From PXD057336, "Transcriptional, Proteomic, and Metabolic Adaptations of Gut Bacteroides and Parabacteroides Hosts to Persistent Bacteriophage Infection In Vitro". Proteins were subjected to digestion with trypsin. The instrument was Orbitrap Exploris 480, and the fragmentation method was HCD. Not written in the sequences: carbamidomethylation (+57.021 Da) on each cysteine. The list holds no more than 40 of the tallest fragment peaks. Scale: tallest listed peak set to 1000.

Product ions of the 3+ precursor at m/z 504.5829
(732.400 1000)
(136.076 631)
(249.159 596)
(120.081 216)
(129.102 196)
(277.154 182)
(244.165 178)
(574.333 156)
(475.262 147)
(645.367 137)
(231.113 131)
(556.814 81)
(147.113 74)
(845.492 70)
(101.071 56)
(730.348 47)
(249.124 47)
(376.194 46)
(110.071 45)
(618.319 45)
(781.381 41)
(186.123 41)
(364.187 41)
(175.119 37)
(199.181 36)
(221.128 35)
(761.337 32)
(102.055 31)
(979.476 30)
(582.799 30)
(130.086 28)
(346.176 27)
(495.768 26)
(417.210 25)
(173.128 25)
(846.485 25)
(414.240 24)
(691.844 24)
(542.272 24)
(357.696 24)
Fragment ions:
147.113,y1
244.165,y2
979.476,y8
582.799,y10++
618.319,y11++
691.844,y12++
129.102,y1-H2O
130.086,y1-NH3
102.055,a1
249.124,a2
120.081,immonium F
136.076,immonium Y
Potential peptides:
1. EFAGKYDNTEIPK (very strong, 99%)
Modified residues: none
Chemical formula: C68H102N16O23
Bonds covered: 6 of 12
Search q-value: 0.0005
Another precursor seems to contribute: YLSAVVNSR, charge 2, m/z 504.78; its peaks: y1 175.119, b2 277.154, b3 364.187, y3 376.194, y4 475.262, y5 574.333, y6 645.367, y7 732.400